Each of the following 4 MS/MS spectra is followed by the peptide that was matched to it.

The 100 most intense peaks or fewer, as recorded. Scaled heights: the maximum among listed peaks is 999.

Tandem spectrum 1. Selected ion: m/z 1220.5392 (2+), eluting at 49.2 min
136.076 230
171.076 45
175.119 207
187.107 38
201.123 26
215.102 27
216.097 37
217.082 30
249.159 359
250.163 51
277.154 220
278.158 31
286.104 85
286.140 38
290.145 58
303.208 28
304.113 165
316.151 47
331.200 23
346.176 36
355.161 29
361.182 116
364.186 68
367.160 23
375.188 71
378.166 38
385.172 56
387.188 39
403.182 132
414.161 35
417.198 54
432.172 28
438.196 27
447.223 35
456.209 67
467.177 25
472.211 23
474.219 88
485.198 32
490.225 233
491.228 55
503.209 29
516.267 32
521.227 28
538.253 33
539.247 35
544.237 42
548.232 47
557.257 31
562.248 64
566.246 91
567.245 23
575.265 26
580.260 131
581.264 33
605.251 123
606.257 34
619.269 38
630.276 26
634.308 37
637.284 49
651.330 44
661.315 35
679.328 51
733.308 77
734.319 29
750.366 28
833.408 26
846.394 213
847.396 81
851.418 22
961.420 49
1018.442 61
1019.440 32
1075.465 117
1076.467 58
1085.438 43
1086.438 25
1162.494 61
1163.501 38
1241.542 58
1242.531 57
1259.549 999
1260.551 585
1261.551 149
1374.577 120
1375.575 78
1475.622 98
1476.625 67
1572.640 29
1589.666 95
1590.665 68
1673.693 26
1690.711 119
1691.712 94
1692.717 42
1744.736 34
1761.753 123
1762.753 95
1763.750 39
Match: YISTDVATNTDPSGGDLQDEADR
Reliability: near certain
Intensity explained: 85%
Peak identities: 136.076 = immonium Y, 175.119 = y1, 187.107 = int(DV-28), 201.123 = int(IS), 215.102 = int(DV), 216.097 = int(TN), 217.082 = int(TD), 249.159 = a2, 250.163 = a2 isotope, 277.154 = b2, 278.158 = b2 isotope, 286.104 = int(STD-18), 286.140 = int(DVA), 290.145 = y2, 304.113 = int(STD), 316.151 = int(TDV), 346.176 = b3-18, 361.182 = y3, 364.186 = b3, 387.188 = int(TDVA), 403.182 = int(STDV), 414.161 = int(PSGGD), 417.198 = int(ISTD), 432.172 = int(TNTD), 447.223 = b4-18, 472.211 = y4-18, 490.225 = y4, 491.228 = y4 isotope, 562.248 = b5-18, 580.260 = b5, 581.264 = b5 isotope, 605.251 = y5, 606.257 = y5 isotope, 630.276 = y12^2+, 651.330 = a6, 661.315 = b6-18, 679.328 = b6, 733.308 = y6, 750.366 = b7, 833.408 = b8-18, 846.394 = y7, 847.396 = y7 isotope, 851.418 = b8, 961.420 = y8, 1018.442 = y9, 1019.440 = y9 isotope, 1075.465 = y10, 1076.467 = y10 isotope, 1162.494 = y11, 1163.501 = y11 isotope, 1241.542 = y12-18, 1259.549 = y12, 1260.551 = y12 isotope, 1261.551 = y12 2nd isotope, 1374.577 = y13, 1375.575 = y13 isotope, 1475.622 = y14, 1476.625 = y14 isotope, 1572.640 = y15-17, 1589.666 = y15, 1590.665 = y15 isotope, 1673.693 = y16-17, 1690.711 = y16, 1691.712 = y16 isotope, 1692.717 = y16 2nd isotope, 1744.736 = y17-17, 1761.753 = y17, 1762.753 = y17 isotope, 1763.750 = y17 2nd isotope

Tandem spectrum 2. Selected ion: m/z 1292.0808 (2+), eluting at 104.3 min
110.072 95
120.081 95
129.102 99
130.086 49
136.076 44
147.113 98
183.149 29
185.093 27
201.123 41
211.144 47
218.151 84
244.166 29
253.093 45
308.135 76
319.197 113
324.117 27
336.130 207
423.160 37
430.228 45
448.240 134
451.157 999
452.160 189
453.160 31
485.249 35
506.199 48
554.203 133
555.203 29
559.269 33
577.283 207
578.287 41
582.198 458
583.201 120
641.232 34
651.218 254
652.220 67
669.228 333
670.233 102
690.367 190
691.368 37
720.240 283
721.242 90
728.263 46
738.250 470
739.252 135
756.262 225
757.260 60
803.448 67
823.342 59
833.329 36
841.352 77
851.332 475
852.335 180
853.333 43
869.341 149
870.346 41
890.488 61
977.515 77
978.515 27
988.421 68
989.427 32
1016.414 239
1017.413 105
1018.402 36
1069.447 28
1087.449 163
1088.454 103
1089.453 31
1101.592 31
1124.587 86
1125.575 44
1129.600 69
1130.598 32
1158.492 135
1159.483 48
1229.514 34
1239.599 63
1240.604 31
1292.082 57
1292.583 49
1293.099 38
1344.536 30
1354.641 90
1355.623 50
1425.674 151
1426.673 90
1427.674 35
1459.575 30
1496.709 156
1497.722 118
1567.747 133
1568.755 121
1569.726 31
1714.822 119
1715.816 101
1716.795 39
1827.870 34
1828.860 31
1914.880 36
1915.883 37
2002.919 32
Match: (pyro)-QSHDMSSLFAAADDFSSLLEETAK
Reliability: near certain
Intensity explained: 87%
Peak identities: 110.072 = immonium H, 120.081 = immonium F, 129.102 = y1-18, 130.086 = y1-17, 147.113 = y1, 201.123 = y2-17, 218.151 = y2, 253.093 = int(HD), 308.135 = a3, 319.197 = y3, 336.130 = b3, 423.160 = a4, 430.228 = y4-18, 448.240 = y4, 451.157 = b4, 452.160 = b4 isotope, 453.160 = b4 2nd isotope, 554.203 = a5, 555.203 = a5 isotope, 559.269 = y5-18, 577.283 = y5, 578.287 = y5 isotope, 582.198 = b5, 583.201 = b5 isotope, 641.232 = a6, 651.218 = b6-18, 652.220 = b6-18 isotope, 669.228 = b6, 670.233 = b6 isotope, 690.367 = y6, 691.368 = y6 isotope, 728.263 = a7, 738.250 = b7-18, 739.252 = b7-18 isotope, 756.262 = b7, 757.260 = b7 isotope, 803.448 = y7, 841.352 = a8, 851.332 = b8-18, 852.335 = b8-18 isotope, 853.333 = b8-18 2nd isotope, 869.341 = b8, 870.346 = b8 isotope, 890.488 = y8, 977.515 = y9, 978.515 = y9 isotope, 988.421 = a9, 989.427 = a9 isotope, 1016.414 = b9, 1017.413 = b9 isotope, 1069.447 = b10-18, 1087.449 = b10, 1088.454 = b10 isotope, 1089.453 = b10 2nd isotope, 1124.587 = y10, 1158.492 = b11, 1229.514 = b12, 1239.599 = y11, 1240.604 = y11 isotope, 1292.082 = p^2+, 1292.583 = p^2+ isotope, 1354.641 = y12, 1425.674 = y13, 1426.673 = y13 isotope, 1427.674 = y13 2nd isotope, 1459.575 = b14, 1496.709 = y14, 1497.722 = y14 isotope, 1567.747 = y15, 1568.755 = y15 isotope, 1714.822 = y16, 1715.816 = y16 isotope

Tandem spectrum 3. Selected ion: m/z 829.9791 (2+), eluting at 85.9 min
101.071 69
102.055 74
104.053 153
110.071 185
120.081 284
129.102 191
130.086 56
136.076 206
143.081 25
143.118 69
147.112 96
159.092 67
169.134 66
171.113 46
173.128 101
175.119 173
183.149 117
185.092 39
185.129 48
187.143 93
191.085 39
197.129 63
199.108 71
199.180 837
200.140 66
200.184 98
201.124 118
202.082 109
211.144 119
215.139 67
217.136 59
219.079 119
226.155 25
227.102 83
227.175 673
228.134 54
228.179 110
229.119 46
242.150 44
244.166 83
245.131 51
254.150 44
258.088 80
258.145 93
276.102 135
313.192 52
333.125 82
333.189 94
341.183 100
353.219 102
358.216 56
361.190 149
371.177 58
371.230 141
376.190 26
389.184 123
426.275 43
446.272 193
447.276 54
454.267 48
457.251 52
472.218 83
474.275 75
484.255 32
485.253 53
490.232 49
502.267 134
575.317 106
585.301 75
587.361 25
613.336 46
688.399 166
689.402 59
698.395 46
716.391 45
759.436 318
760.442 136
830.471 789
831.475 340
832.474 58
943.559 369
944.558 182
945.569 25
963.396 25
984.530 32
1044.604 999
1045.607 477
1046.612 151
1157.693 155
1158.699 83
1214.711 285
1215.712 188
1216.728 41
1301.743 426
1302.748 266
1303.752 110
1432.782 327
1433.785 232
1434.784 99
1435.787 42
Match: LIMSGITIAALELGTR
Reliability: near certain
Intensity explained: 65%
Peak identities: 102.055 = immonium E, 104.053 = immonium M, 143.081 = int(AA), 143.118 = int(GI-28), 171.113 = int(GI), 175.119 = y1, 185.129 = int(IA), 187.143 = int(IT-28), 191.085 = int(MS-28), 197.129 = int(IT-18), 199.180 = a2, 200.184 = a2 isotope, 215.139 = int(IT), 217.136 = int(IM-28), 219.079 = int(MS), 227.175 = b2, 228.179 = b2 isotope, 245.131 = int(IM), 258.145 = int(SGI), 276.102 = int(MSG), 333.189 = y3, 358.216 = b3, 389.184 = int(IMSG), 446.272 = y4, 447.276 = y4 isotope, 474.275 = a5, 484.255 = b5-18, 502.267 = b5, 575.317 = y5, 688.399 = y6, 689.402 = y6 isotope, 698.395 = b7-18, 759.436 = y7, 760.442 = y7 isotope, 943.559 = y9, 944.558 = y9 isotope, 945.569 = y9 2nd isotope, 1044.604 = y10, 1045.607 = y10 isotope, 1046.612 = y10 2nd isotope, 1157.693 = y11, 1158.699 = y11 isotope, 1214.711 = y12, 1215.712 = y12 isotope, 1301.743 = y13, 1302.748 = y13 isotope, 1303.752 = y13 2nd isotope, 1432.782 = y14, 1433.785 = y14 isotope, 1434.784 = y14 2nd isotope, 1435.787 = y14 3rd isotope

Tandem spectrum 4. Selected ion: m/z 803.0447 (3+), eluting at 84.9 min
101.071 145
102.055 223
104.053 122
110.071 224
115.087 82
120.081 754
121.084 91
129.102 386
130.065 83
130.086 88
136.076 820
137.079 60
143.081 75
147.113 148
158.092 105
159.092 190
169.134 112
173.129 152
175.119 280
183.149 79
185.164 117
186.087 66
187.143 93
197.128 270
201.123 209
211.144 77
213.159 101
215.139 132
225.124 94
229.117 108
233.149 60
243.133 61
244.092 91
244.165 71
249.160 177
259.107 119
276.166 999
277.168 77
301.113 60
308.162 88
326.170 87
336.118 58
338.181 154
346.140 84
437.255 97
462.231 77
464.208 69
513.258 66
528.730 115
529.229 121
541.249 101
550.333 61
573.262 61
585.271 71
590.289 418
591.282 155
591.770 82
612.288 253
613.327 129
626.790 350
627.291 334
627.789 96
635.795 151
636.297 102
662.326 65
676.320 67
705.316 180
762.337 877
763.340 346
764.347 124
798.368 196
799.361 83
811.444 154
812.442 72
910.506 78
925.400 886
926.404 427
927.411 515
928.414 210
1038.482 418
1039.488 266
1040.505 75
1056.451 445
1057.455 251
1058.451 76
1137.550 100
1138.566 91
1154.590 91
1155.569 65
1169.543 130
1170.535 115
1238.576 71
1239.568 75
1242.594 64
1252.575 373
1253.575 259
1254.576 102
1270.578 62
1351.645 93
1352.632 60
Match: AAFNHAWEELTVLYGDQADTR
Reliability: near certain
Intensity explained: 80%
Peak identities: 101.071 = immonium Q, 102.055 = immonium E, 110.071 = immonium H, 115.087 = a2, 120.081 = immonium F, 121.084 = immonium F isotope, 136.076 = immonium Y, 137.079 = immonium Y isotope, 143.081 = b2, 158.092 = y1-17, 159.092 = immonium W, 173.129 = int(TV-28), 175.119 = y1, 185.164 = int(VL-28), 187.143 = int(LT-28), 197.128 = int(LT-18), 201.123 = int(TV), 213.159 = int(VL), 215.139 = int(LT), 225.124 = int(EL-18), 243.133 = int(EL), 244.092 = int(DQ), 276.166 = y2, 277.168 = y2 isotope, 301.113 = int(GDQ), 336.118 = int(YGD), 462.231 = y4, 464.208 = b8^2+, 513.258 = a5, 528.730 = b9^2+, 529.229 = b9^2+ isotope, 541.249 = b5, 573.262 = y5-17, 585.271 = b10^2+, 590.289 = y5, 612.288 = b6, 626.790 = b11-18^2+, 627.291 = b11-18^2+ isotope, 627.789 = b11-18^2+ 2nd isotope, 635.795 = b11^2+, 636.297 = b11^2+ isotope, 676.320 = b12-18^2+, 705.316 = y6, 762.337 = y7, 763.340 = y7 isotope, 764.347 = y7 2nd isotope, 798.368 = b7, 925.400 = y8, 926.404 = y8 isotope, 927.411 = b8, 928.414 = b8 isotope, 1038.482 = y9, 1039.488 = y9 isotope, 1056.451 = b9, 1057.455 = b9 isotope, 1058.451 = b9 2nd isotope, 1137.550 = y10, 1169.543 = b10, 1242.594 = a11, 1252.575 = b11-18, 1253.575 = b11-18 isotope, 1254.576 = b11-18 2nd isotope, 1270.578 = b11, 1351.645 = b12-18, 1352.632 = b12-17

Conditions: The biological source of the sample is Drosophila melanogaster. Enzyme: trypsin. Instrument = Q Exactive; fragmentation = HCD.